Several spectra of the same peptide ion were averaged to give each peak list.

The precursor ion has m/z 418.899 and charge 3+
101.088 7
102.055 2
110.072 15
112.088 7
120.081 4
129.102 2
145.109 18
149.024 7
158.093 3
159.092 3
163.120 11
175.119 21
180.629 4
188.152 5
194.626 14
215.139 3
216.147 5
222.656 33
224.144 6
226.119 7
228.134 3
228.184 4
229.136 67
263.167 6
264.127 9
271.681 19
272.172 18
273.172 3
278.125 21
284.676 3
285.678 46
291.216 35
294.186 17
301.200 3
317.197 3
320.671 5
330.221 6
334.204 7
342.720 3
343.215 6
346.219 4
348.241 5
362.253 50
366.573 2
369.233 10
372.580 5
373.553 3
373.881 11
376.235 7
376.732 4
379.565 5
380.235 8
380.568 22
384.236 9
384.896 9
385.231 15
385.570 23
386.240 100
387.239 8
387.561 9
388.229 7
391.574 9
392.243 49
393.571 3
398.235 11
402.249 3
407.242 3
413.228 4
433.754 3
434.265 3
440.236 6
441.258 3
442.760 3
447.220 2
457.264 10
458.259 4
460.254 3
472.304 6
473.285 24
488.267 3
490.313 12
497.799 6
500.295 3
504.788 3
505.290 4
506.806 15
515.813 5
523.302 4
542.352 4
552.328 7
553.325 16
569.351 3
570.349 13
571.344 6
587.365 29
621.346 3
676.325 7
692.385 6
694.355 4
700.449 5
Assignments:
386.240 parent-98^3
229.136 b3-98^2
362.253 y2
285.678 b4-98^2
291.216 y1
587.365 y4
473.285 y3-17
278.125 b3^2
145.109 cleaved tag
294.186 y4^2
194.626 b2^2
570.349 b4-98
490.313 y3
398.235 b6-98^2
457.264 b3-98
226.119 int(PQ)
334.204 b5-98^2
112.088 immonium R-17
472.304 y3-18
571.344 b4-98 isotope
700.449 y5
413.228 parent-17^3
569.351 y4-18
433.754 b7-98^2
447.220 b6^2
Peptide matches:
  [+144.1021]-SRS[+79.9663]LPQAK[+144.1021] [98%]
Mods: an iTRAQ 4-plex tag on the N-terminus, phosphorylation on S3 and an iTRAQ 4-plex tag on K8; Share of listed intensity explained: 48%; Bond coverage: 6 of 7; Protein match: Phosphoinositide 3-kinase regulatory subunit 5 (Pik3r5, Q5SW28); Location: 469-476; Order not shown by the fragments: S1-R2

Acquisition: In terms of species, the sample is from Mus musculus. Dissociation method: HCD.